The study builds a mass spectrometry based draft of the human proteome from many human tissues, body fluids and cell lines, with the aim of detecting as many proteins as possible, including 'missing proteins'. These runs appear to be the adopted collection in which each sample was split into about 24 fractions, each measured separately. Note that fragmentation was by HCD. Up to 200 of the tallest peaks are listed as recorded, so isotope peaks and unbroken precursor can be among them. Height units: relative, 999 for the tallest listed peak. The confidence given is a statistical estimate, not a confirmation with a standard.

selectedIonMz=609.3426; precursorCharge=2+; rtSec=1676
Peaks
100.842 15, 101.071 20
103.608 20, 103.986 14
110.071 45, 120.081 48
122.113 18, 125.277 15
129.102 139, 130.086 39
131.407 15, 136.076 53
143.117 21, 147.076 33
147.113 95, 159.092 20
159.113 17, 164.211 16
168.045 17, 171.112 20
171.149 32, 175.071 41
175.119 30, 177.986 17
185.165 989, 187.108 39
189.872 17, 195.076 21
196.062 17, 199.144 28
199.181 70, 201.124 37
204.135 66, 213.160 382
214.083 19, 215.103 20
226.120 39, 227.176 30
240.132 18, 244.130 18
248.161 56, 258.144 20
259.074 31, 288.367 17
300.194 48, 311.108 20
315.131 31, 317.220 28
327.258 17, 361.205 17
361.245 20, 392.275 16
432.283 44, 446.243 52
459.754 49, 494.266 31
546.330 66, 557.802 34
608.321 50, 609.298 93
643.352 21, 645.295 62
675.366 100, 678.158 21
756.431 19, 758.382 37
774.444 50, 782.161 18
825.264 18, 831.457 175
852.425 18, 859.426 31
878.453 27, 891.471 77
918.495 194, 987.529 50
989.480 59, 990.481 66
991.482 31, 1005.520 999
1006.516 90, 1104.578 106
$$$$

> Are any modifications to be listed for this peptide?
Nope.

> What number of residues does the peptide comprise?
12 residues.

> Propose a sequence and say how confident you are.
1. LVSSGVENALTK	99%

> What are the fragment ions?
y10 at 1005.52 | a2 at 185.17 | b2 at 213.16 | y9 at 918.50 | y8 at 831.46 | y1-H2O at 129.10 | y11 at 1104.58 | y6 at 675.37 | y1 at 147.11 | y10 isotope at 1006.52 | y5 at 546.33 | y2 at 248.16 | y10-H2O at 987.53 | y7 at 774.44 | y9++ at 459.75 | b3 at 300.19 | y4 at 432.28 | SS internal at 175.07 | SGV-H2O internal at 226.12 | y1-NH3 at 130.09 | VS internal at 187.11 | SS-CO internal at 147.08 | ENA internal at 315.13 | y10-H2O++ at 494.27 | y3 at 361.25 | y7-H2O at 756.43 | SGV internal at 244.13 | VS-CO internal at 159.11

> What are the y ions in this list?
y1, y2, y3, y4, y5, y6, y7, y8, y9, y10 and y11.

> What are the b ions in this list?
b2 and b3.

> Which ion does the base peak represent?
The identity of the m/z 1005.520 peak is y10: the last 10 residues (SSGVENALTK), charge 1+.